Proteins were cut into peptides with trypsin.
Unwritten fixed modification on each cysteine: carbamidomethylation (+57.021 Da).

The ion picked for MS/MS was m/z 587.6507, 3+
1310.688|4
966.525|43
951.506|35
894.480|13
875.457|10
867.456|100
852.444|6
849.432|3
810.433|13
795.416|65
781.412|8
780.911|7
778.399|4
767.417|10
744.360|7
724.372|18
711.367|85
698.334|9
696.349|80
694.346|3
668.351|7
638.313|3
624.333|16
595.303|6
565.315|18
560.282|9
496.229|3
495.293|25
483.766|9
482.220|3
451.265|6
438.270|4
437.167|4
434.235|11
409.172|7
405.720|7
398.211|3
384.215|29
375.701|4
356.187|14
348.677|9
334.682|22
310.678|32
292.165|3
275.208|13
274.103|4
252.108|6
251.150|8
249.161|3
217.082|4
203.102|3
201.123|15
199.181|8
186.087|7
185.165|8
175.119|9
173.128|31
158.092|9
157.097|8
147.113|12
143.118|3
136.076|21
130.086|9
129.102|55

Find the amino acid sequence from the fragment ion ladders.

A precursor at m/z 587.6507 with charge 3+ means a neutral mass of 1759.930 Da.

The y series is read from the C-terminus and starts from water plus a proton (19.018):
y1 147.113: +128.095 = K
y2 275.208: +128.095 = K
y3 438.270: +163.062 = Y
y4 495.293: +57.023 = G
y5 624.333: +129.040 = E
y6 711.367: +87.034 = S
y7 810.433: +99.066 = V
y8 867.456: +57.023 = G
y9 966.525: +99.069 = V
y ion 1310.688: +344.163 = an open gap
The gap from the last y ion to the whole peptide (MH+) is 450.25, which corresponds to an open gap

b ions in order from the N-terminus, measured from a proton (1.007):
b2 201.123: +200.116 = a gap that may be L/I + S, or T + V (this step gives no order)
b4 451.265: +250.142 = a gap that may be H + L/I (this step gives no order)
b5 565.315: +114.050 = N
b6 696.349: +131.034 = M
b7 795.416: +99.067 = V
b8 894.480: +99.064 = V
b9 951.506: +57.026 = G

From these steps alone: {200.116}{250.142}NMVVGVSEGYKK.

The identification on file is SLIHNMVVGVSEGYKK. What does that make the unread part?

Gap 200.116 -> SL (200.116)
Gap 250.142 -> IH (250.143)
Its calculated mass is 1759.929 Da, and the precursor gives 1759.930.

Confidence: 99%
Annotation:
- 867.456: y(8)
- 711.367: y(6)
- 696.349: b(6)
- 795.416: b(7)
- 129.102: y(1)-H2O
- 966.525: y(9)
- 951.506: b(9)
- 173.128: a(2)
- 495.293: y(4)
- 136.076: Y immonium
- 724.372: y(13)^2
- 565.315: b(5)
- 624.333: y(5)
- 201.123: b(2)
- 356.187: y(6)^2
- 810.433: y(7)
- 275.208: y(2)
- 894.480: b(8)
- 147.113: y(1)
- 434.235: y(8)^2
- 767.417: a(7)
- 483.766: y(9)^2
- 130.086: y(1)-NH3
- 348.677: b(6)^2
- 157.097: int. VG
- 781.412: y(14)^2+i
- 251.150: int. IH
- 405.720: y(7)^2
- 668.351: a(6)
- 780.911: y(14)^2
- 451.265: b(4)
- 252.108: int. HN
- 274.103: int. SEG
- 217.082: int. SE
- 437.167: int. SEGY
- 438.270: y(3)
- 778.399: b(7)-NH3
- 1310.688: y(12)
- 292.165: int. YK
- 496.229: int. IHNM
- 398.211: b(7)^2
- 482.220: int. HNMV
- 694.346: y(6)-NH3